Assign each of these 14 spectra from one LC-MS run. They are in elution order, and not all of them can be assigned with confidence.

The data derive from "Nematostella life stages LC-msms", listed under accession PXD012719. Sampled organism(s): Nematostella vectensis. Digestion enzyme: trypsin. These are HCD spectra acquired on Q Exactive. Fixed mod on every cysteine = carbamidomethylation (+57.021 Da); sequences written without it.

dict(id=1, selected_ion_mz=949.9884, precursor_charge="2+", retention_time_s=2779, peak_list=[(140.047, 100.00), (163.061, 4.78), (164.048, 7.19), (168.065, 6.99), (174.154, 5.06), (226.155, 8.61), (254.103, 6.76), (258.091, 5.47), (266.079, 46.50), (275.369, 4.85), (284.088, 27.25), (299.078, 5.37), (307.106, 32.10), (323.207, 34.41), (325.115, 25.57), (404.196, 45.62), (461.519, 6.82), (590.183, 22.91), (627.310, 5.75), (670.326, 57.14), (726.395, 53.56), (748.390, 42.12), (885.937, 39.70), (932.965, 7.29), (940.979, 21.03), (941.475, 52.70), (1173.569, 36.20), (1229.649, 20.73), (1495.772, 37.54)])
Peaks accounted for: b7 (670.33) | y6 (726.40) | precursor-NH3^2 (941.48) | y3 (404.20) | b14^2 (748.39) | b14 (1495.77) | b11 (1173.57) | int. PPK (323.21) | precursor-H2O^2 (940.98) | y10 (1229.65) | int. PK (226.16) | b12-NH3^2 (627.31) | int. PC (258.09)
Sequence: RGNVAGDFKNNPPKPCK
Certainty: about even

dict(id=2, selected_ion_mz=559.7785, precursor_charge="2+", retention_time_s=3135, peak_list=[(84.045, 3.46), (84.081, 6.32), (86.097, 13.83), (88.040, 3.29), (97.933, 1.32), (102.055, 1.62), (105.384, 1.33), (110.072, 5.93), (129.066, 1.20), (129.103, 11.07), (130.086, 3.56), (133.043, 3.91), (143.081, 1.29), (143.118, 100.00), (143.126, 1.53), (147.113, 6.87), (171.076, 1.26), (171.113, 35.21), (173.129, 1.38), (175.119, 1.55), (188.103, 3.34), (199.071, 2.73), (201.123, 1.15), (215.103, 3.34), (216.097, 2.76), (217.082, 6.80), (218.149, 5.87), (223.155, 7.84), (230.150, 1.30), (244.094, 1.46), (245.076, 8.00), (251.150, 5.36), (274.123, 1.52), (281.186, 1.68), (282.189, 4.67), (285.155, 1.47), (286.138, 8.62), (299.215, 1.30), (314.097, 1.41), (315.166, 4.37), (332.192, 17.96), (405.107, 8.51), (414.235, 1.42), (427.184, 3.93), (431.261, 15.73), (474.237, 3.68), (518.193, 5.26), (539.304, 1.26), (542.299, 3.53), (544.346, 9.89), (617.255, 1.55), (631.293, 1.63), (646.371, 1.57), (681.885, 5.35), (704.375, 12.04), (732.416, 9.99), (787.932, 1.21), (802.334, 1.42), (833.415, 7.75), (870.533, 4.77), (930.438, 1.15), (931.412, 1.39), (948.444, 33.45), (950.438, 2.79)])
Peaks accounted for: a2 (143.12) | b2 (171.11) | y8 (948.44) | y3 (332.19) | y4 (431.26) | Imm-L/I (86.10) | y6 (704.38) | y1-H2O (129.10) | y5 (544.35) | b3 (286.14) | int. DEC (405.11) | int. DE (245.08) | y7 (833.42) | y1 (147.11) | int. DE-CO (217.08) | Imm-K-NH3 (84.08) | y2 (218.15) | int. DECI (518.19) | y3-NH3 (315.17) | Imm-C(cam) (133.04) | y1-NH3 (130.09) | Imm-E-H2O (84.05) | int. VD (215.10) | Imm-D (88.04) | Imm-E (102.06) | int. CI (274.12) | int. VNA (285.16) | y4-NH3 (414.24) | y8-NH3 (931.41) | y2-NH3 (201.12) | y8-H2O (930.44)
Sequence: AVDECIVNAK
Certainty: almost certain
PTMs: only the fixed ones | Molecular formula: C46H79N13O17S | Calculated mass: 1117.5438 Da | Explained intensity: 79% | Cleavages seen: 8 of 9 | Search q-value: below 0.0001 | Residues the ladder does not order: A1-V2

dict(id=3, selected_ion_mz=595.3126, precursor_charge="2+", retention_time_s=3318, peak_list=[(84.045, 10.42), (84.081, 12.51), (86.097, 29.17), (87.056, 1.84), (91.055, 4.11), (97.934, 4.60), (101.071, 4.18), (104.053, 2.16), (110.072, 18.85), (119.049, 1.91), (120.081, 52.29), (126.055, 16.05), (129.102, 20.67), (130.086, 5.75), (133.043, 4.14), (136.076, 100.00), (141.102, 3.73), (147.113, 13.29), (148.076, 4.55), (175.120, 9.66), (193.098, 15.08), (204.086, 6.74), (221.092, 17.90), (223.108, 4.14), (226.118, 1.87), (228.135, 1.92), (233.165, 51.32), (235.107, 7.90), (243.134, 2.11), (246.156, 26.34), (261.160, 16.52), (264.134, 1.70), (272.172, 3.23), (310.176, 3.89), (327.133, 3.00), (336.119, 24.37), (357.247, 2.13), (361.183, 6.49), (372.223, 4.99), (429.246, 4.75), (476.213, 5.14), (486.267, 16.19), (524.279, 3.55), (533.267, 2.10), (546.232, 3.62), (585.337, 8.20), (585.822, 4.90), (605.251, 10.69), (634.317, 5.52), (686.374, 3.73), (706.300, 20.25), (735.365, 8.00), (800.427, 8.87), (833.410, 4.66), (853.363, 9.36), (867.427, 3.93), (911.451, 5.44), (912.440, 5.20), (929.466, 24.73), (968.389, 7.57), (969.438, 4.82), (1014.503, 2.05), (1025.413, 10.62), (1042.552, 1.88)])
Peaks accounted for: Imm-F (120.08) | a2 (233.17) | Imm-L/I (86.10) | y9 (929.47) | y1-H2O (129.10) | b2 (261.16) | y5 (486.27) | y1 (147.11) | Imm-K-NH3 (84.08) | Imm-E-H2O (84.05) | y8 (800.43) | y6 (585.34) | y1-NH3 (130.09) | y9-H2O (911.45) | y9-NH3 (912.44) | y3 (372.22) | y4 (429.25) | Imm-Q (101.07) | y10 (1042.55) | Imm-N (87.06)
Sequence: FLENTVGGPQK
Certainty: almost certain
PTMs: none | Molecular formula: C53H84N14O17 | Calculated mass: 1188.6139 Da | Explained intensity: 42% | Cleavages seen: 8 of 10 | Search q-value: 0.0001 | Residues the ladder does not order: N4-T5, P9-Q10
Probably mixed in: YGDFTEDDAR/2 at m/z 594.74, with y1 (175.12) | b2 (221.09) | y2 (246.16) | b3 (336.12) | y3 (361.18) | y4 (476.21) | y5 (605.25) | y6 (706.30) | y7 (853.36) | y8 (968.39) | y9 (1025.41)

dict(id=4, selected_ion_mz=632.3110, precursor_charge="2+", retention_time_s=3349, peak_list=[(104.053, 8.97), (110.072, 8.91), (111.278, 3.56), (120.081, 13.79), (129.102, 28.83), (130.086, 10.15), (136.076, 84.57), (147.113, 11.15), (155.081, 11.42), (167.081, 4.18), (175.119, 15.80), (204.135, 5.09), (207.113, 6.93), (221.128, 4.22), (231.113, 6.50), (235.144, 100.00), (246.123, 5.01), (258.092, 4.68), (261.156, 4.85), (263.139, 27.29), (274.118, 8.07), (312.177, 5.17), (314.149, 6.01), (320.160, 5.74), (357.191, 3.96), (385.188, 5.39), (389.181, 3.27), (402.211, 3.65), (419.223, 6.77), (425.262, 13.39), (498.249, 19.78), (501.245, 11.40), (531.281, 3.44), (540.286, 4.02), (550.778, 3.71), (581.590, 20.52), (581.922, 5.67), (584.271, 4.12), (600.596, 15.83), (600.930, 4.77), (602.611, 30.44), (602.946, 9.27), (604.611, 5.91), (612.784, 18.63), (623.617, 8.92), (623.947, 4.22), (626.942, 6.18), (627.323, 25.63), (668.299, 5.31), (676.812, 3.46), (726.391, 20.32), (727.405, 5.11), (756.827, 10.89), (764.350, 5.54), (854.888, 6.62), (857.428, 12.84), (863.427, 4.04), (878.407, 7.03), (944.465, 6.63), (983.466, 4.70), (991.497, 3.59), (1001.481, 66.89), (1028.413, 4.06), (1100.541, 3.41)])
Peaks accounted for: a2 (235.14) | Imm-Y (136.08) | y9 (1001.48) | b2 (263.14) | y5 (627.32) | y6 (726.39) | y1 (175.12) | y3 (425.26) | y7 (857.43) | y9^2 (501.25) | Imm-M (104.05) | Imm-H (110.07) | y8 (944.47) | b3 (320.16) | y2 (312.18) | y9-H2O (983.47) | y4 (540.29) | y10^2 (550.78) | y10 (1100.54) | b4-H2O (389.18)
Sequence: YVGSMVSDLHR
Certainty: almost certain
PTMs: none | Molecular formula: C54H86N16O17S | Calculated mass: 1262.6078 Da | Explained intensity: 54% | Cleavages seen: 10 of 10 | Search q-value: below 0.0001 | Residues the ladder does not order: none

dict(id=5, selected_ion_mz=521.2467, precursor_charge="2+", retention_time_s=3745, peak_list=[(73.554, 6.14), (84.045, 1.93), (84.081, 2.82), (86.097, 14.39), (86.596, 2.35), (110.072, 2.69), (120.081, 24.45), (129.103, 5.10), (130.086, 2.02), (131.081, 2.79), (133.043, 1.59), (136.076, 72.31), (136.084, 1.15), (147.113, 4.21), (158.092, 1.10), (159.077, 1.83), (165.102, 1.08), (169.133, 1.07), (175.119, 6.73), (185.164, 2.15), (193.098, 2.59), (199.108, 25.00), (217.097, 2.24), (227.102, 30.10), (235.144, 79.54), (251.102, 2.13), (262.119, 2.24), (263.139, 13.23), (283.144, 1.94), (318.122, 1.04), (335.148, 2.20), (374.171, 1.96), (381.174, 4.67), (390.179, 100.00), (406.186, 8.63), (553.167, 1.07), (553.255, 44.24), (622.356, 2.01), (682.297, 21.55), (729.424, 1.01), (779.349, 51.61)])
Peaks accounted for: y6^2 (390.18) | a2 (235.14) | Imm-Y (136.08) | y6 (779.35) | y4 (553.26) | int. PE (227.10) | int. PE-CO (199.11) | Imm-F (120.08) | y5 (682.30) | b2 (263.14) | y3 (406.19) | y1 (175.12) | y6-H2O^2 (381.17) | y2 (335.15) | int. PEF (374.17) | Imm-E-H2O (84.05) | Imm-C(cam) (133.04) | y1-NH3 (158.09) | y2-NH3 (318.12)
Sequence: YVPEFACR
Certainty: almost certain
PTMs: only the fixed ones | Molecular formula: C47H68N12O13S | Calculated mass: 1040.4750 Da | Explained intensity: 88% | Cleavages seen: 6 of 7 | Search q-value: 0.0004 | Residues the ladder does not order: Y1-V2

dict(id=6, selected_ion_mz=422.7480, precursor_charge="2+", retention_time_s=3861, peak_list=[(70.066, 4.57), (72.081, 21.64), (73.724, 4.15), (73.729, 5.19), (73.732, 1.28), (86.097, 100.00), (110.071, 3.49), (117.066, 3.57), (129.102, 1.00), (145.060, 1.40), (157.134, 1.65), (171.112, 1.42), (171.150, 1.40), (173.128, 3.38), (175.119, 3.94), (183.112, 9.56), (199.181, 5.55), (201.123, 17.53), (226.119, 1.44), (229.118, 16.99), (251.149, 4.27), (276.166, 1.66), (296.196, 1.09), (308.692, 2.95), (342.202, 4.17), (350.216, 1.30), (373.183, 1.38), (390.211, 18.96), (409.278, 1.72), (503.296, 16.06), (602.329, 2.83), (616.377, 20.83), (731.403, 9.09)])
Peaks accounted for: Imm-L/I (86.10) | y5 (616.38) | y3 (390.21) | a2 (201.12) | b2 (229.12) | y4 (503.30) | y6 (731.40) | b3 (342.20) | y1 (175.12) | y5^2 (308.69) | y2 (276.17) | y3-NH3 (373.18)
Sequence: LDLINTR
Certainty: almost certain
PTMs: none | Molecular formula: C36H65N11O12 | Calculated mass: 843.4814 Da | Explained intensity: 72% | Cleavages seen: 6 of 6 | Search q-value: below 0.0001 | Residues the ladder does not order: none

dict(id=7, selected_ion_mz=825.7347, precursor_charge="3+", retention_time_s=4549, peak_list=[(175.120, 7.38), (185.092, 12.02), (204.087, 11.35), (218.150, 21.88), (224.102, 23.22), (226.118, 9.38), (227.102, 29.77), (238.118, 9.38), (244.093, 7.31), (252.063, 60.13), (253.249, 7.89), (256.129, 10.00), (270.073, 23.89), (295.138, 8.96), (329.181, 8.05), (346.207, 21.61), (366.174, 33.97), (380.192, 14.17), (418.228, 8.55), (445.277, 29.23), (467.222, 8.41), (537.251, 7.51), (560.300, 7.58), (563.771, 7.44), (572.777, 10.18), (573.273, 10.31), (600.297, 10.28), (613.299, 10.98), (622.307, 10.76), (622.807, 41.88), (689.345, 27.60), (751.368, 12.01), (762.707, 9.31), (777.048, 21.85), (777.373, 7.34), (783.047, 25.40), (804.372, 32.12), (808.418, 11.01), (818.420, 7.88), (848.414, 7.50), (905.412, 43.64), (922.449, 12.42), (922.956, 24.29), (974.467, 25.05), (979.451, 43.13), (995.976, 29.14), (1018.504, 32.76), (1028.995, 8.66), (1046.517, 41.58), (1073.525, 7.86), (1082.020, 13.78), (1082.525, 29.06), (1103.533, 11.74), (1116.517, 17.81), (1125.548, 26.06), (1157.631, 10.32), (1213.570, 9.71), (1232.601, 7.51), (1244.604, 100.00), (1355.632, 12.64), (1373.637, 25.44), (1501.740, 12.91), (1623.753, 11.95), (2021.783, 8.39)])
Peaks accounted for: y11 (1244.60) | y8 (905.41) | y11^2 (622.81) | y18^2 (1046.52) | b5-H2O (366.17) | y9 (1018.50) | y7 (804.37) | int. EP (227.10) | y4 (445.28) | y17^2 (995.98) | y19^2 13C (1082.53) | y6 (689.35) | y20^2 (1125.55) | y12 (1373.64) | y21^3 (783.05) | b10 (974.47) | y16^2 13C (922.96) | y2 (218.15) | y3 (346.21) | y20-H2O^2 (1116.52) | y19^2 (1082.02) | y13 (1501.74) | y12-H2O (1355.63) | y16^2 (922.45) | int. PS (185.09) | y13^2 (751.37) | int. PSA (256.13) | b12-H2O (1213.57) | int. PSA-H2O (238.12) | b3 (226.12) | b4-H2O (295.14) | b6-H2O (467.22) | y3-NH3 (329.18) | y19-NH3^2 (1073.53) | y5 (560.30) | b15-NH3^2 (777.37) | int. NE (244.09)
Sequence: AGPSATFNEVKEPELTDEDVQAK
Certainty: almost certain
PTMs: none | Molecular formula: C106H167N27O41 | Calculated mass: 2474.1813 Da | Explained intensity: 68% | Cleavages seen: 17 of 22 | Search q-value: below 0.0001 | Residues the ladder does not order: A1-G2, N8-V10, P13-E14, A22-K23

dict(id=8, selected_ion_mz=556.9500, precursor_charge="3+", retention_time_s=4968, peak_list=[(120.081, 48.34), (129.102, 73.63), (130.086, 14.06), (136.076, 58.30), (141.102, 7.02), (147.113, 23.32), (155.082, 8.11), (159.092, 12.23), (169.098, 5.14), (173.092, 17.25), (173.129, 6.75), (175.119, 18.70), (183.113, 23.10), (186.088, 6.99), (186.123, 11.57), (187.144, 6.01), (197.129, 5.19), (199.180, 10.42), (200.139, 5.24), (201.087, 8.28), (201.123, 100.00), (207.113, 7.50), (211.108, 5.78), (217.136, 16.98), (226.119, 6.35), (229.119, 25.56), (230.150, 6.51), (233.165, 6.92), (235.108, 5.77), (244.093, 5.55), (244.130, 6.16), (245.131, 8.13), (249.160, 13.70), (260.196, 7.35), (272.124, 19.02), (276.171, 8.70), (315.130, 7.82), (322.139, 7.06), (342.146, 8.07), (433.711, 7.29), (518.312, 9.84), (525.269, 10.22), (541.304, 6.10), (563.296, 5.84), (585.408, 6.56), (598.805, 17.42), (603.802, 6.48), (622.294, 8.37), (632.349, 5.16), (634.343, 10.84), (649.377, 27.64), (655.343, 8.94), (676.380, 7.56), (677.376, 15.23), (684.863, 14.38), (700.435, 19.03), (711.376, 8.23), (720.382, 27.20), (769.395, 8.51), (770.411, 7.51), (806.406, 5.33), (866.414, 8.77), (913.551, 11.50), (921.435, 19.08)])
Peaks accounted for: a2 (201.12) | y1-H2O (129.10) | Imm-F (120.08) | b2 (229.12) | y1 (147.11) | y8 (921.44) | y10^2 (598.81) | y6 (677.38) | y1-NH3 (130.09) | y9^2 (525.27) | y11^2 (655.34) | b3-H2O (342.15) | y13^2 (770.41) | y2 (260.20) | y3^2 (187.14) | b2-H2O (211.11) | y7 (806.41)
Sequence: EVMLFKDESGCIIK
Certainty: almost certain
PTMs: only the fixed ones | Molecular formula: C73H121N17O23S2 | Calculated mass: 1667.8263 Da | Explained intensity: 43% | Cleavages seen: 11 of 13 | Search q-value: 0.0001 | Residues the ladder does not order: S9-C11

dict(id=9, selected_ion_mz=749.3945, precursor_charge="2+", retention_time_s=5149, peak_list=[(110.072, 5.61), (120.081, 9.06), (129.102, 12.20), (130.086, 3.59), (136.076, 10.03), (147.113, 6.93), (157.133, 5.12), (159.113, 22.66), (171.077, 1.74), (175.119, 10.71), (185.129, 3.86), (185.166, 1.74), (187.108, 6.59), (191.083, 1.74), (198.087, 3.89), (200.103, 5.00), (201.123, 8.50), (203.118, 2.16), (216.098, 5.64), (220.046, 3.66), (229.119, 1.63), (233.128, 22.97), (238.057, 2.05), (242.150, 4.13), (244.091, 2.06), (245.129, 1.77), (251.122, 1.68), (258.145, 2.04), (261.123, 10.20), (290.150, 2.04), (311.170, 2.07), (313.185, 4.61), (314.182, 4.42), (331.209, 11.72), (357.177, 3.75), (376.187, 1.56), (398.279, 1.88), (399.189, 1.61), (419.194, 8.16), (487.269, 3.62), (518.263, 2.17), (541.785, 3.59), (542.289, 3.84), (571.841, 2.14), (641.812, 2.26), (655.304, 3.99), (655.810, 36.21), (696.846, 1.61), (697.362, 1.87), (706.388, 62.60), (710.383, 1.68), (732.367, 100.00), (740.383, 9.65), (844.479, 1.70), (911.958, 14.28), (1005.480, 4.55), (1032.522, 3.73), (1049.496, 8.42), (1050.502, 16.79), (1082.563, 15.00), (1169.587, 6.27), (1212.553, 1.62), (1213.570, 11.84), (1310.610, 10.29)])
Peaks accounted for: y9 (1082.56) | y1 (175.12) | Imm-Y (136.08) | precursor-H2O^2 (740.38) | Imm-F (120.08) | y10 (1169.59) | b2 (216.10) | b2-H2O (198.09) | y9^2 13C (542.29) | y9^2 (541.79) | b3-H2O (311.17) | y6 (710.38) | b4-NH3 (399.19)
Sequence: QSLSPFQTAYISR
Certainty: highly likely
PTMs: none | Molecular formula: C67H104N18O21 | Calculated mass: 1496.7623 Da | Explained intensity: 15% | Cleavages seen: 5 of 12 | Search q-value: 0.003 | Residues the ladder does not order: Q1-S2, P5-Q7, T8-S12

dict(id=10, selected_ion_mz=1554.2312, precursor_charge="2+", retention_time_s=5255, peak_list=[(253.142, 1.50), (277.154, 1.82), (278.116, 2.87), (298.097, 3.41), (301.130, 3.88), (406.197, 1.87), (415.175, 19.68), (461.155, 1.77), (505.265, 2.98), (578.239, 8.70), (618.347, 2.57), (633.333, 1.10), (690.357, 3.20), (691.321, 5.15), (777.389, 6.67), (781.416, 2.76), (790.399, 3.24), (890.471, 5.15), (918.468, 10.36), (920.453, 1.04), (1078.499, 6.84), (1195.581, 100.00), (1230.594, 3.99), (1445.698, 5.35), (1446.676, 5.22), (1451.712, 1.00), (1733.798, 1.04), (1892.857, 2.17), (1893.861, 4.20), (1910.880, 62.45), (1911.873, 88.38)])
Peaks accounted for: b7 (918.47) | y4 (578.24) | b8 (1078.50) | y5 (691.32) | a7 (890.47) | b4 (505.27) | b6 (781.42) | b5 (618.35) | b3 (406.20) | b2 (277.15)
Sequence: YIEVLYHCDTQVGCLYVFRLCENR
Certainty: highly likely
PTMs: only the fixed ones | Molecular formula: C137H207N37O40S3 | Calculated mass: 3106.4463 Da | Explained intensity: 13% | Cleavages seen: 9 of 23 | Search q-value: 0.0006 | Residues the ladder does not order: Y1-I2, D9-R19, C21-R24

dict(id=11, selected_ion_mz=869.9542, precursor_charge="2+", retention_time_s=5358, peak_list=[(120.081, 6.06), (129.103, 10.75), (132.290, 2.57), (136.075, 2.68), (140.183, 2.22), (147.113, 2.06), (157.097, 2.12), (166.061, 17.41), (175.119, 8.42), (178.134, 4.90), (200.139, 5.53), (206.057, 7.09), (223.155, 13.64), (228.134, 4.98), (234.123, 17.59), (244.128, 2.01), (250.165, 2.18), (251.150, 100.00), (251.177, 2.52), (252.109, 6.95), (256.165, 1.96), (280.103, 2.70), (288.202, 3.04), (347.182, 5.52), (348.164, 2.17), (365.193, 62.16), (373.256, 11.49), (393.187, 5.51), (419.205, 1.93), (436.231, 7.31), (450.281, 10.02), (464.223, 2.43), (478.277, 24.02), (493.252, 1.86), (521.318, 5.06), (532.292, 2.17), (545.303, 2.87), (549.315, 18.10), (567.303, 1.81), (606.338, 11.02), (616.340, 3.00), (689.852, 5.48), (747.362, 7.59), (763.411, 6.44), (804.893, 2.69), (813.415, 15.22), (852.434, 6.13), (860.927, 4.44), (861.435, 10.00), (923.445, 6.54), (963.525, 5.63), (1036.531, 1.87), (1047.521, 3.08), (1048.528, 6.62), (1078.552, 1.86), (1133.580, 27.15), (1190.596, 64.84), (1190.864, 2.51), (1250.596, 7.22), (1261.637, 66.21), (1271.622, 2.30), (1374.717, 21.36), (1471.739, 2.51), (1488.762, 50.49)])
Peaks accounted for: b2 (251.15) | y12 (1261.64) | y11 (1190.60) | b3 (365.19) | y14 (1488.76) | y10 (1133.58) | b4 (478.28) | y13 (1374.72) | b5 (549.32) | y15^2 (813.42) | a2 (223.16) | y3 (373.26) | b6 (606.34) | a4 (450.28) | precursor-NH3^2 (861.44) | y1 (175.12) | int. HNIA (436.23) | int. HN (252.11) | y8 (923.45) | y7 (763.41) | Imm-F (120.08) | int. NI-CO (200.14) | b3-H2O (347.18) | a5 (521.32) | int. NI (228.13) | y6 (616.34) | y5 (545.30) | y15-NH3^2 (804.89) | y14-NH3 (1471.74) | b5-NH3 (532.29) | b3-NH3 (348.16) | y9 (1036.53)
Sequence: LHNIAGPLCFAGDVVR
Certainty: almost certain
PTMs: only the fixed ones | Molecular formula: C77H123N23O21S | Calculated mass: 1737.8985 Da | Explained intensity: 80% | Cleavages seen: 13 of 15 | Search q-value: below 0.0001 | Residues the ladder does not order: G12-D13

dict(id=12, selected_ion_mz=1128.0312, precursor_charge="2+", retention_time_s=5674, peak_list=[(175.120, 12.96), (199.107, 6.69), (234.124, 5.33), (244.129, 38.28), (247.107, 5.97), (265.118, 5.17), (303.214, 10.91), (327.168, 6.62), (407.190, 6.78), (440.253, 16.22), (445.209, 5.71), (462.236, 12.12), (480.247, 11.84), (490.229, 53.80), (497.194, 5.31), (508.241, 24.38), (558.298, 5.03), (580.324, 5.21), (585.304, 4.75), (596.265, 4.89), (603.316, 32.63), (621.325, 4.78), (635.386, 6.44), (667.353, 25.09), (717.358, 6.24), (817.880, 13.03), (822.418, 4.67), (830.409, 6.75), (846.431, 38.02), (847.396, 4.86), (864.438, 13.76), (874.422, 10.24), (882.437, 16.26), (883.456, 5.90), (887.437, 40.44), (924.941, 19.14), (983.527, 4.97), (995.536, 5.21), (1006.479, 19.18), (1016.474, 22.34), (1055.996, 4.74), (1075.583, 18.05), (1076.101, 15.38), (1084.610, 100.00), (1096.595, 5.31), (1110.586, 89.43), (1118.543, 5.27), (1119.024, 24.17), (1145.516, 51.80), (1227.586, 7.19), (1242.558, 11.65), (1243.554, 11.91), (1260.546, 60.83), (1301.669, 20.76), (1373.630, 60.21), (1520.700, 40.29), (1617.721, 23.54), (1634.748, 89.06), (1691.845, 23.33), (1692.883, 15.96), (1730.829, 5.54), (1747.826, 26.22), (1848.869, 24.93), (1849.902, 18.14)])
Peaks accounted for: y13 (1634.75) | y10 (1260.55) | y11 (1373.63) | b5-H2O (490.23) | y9 (1145.52) | y7 (887.44) | y12 (1520.70) | b3 (244.13) | b6-H2O (603.32) | y14 (1747.83) | y5 (667.35) | y15 (1848.87) | b5 (508.24) | precursor-H2O^2 (1119.02) | y13-NH3 (1617.72) | y8 (1016.47) | y16^2 (1006.48) | y15^2 (924.94) | b8 (882.44) | b8-H2O (864.44) | y13^2 (817.88) | a5 (480.25) | y2 (303.21) | y14^2 (874.42) | b4 (407.19) | y6 (830.41) | b7-H2O (717.36) | int. YT-H2O (247.11) | y4 (580.32) | int. YT (265.12) | b6 (621.33) | y17^2 (1056.00)
Sequence: SGVYTINFLDEEGYSNYRK
Certainty: almost certain
PTMs: none | Molecular formula: C101H147N25O34 | Calculated mass: 2254.0542 Da | Explained intensity: 61% | Cleavages seen: 15 of 18 | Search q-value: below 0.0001 | Residues the ladder does not order: S1-G2, N16-Y17, R18-K19

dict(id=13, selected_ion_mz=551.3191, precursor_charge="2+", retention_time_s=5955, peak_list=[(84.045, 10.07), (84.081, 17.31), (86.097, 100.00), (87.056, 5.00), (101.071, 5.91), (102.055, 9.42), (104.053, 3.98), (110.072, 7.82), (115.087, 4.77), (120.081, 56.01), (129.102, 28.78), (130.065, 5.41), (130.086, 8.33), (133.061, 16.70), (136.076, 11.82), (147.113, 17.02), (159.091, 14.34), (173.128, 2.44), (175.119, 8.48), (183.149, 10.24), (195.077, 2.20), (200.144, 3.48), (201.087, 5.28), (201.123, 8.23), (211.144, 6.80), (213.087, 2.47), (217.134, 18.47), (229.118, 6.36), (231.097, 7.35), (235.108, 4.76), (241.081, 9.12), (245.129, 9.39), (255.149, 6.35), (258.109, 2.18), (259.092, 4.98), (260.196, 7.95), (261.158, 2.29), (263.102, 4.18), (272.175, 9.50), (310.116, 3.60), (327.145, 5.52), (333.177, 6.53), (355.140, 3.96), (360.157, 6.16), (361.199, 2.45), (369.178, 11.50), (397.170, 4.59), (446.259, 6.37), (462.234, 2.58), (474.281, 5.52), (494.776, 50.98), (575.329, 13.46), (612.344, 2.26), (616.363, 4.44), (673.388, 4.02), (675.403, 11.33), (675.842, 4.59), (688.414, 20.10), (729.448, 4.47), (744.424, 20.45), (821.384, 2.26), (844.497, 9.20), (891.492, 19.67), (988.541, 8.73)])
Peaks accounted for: Imm-L/I (86.10) | Imm-F (120.08) | y9^2 (494.78) | y1-H2O (129.10) | y7 (744.42) | y8 (891.49) | int. PF-CO (217.13) | Imm-K-NH3 (84.08) | y1 (147.11) | a2 (183.15) | Imm-E-H2O (84.05) | Imm-E (102.06) | int. PF (245.13) | y9 (988.54) | y1-NH3 (130.09) | b2 (211.14) | y3 (333.18) | y4 (446.26) | Imm-N (87.06) | y6 (673.39)
Sequence: IPFANILGEK
Certainty: almost certain
PTMs: none | Molecular formula: C52H84N12O14 | Calculated mass: 1100.6230 Da | Explained intensity: 59% | Cleavages seen: 7 of 9 | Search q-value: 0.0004 | Residues the ladder does not order: N5-I6, G8-E9

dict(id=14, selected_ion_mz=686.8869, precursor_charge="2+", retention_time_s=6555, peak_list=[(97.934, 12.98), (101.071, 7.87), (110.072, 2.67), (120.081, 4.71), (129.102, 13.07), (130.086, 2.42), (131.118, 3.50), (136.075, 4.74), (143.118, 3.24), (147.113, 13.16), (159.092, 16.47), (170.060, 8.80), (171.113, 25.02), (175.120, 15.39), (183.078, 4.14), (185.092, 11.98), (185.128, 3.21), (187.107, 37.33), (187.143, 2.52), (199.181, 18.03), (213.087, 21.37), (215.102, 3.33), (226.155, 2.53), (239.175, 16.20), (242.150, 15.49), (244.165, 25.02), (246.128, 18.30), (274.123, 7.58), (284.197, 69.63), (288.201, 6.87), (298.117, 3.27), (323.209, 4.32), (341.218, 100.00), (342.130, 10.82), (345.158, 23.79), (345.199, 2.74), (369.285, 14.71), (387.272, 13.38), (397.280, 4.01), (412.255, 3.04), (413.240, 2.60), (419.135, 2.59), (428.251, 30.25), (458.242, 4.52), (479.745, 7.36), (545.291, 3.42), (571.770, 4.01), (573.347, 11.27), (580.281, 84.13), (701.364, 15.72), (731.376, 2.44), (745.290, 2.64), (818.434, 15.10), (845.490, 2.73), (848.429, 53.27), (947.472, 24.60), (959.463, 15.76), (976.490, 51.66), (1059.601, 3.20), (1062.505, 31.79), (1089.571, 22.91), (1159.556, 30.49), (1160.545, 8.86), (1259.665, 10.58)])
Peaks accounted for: y3 (341.22) | b3 (284.20) | y7 (848.43) | y8 (976.49) | y4 (428.25) | b2 (171.11) | y2 (244.17) | y9 (1089.57) | int. CI-CO (246.13) | y8-NH3 (959.46) | y6 (701.36) | int. LQ (242.15) | a4 (369.29) | y1 (147.11) | y1-H2O (129.10) | int. SP (185.09) | Imm-Q (101.07) | int. CI (274.12) | y8-H2O^2 (479.75) | Imm-F (120.08) | y3-H2O (323.21) | b4 (397.28) | y9^2 (545.29) | a2 (143.12) | int. GLLQ (412.26) | y2-H2O (226.16) | y1-NH3 (130.09)
Sequence: IGLLQFCISPPK
Certainty: almost certain
PTMs: only the fixed ones | Molecular formula: C64H105N15O16S | Calculated mass: 1371.7584 Da | Explained intensity: 54% | Cleavages seen: 9 of 11 | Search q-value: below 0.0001 | Residues the ladder does not order: I1-G2, C7-I8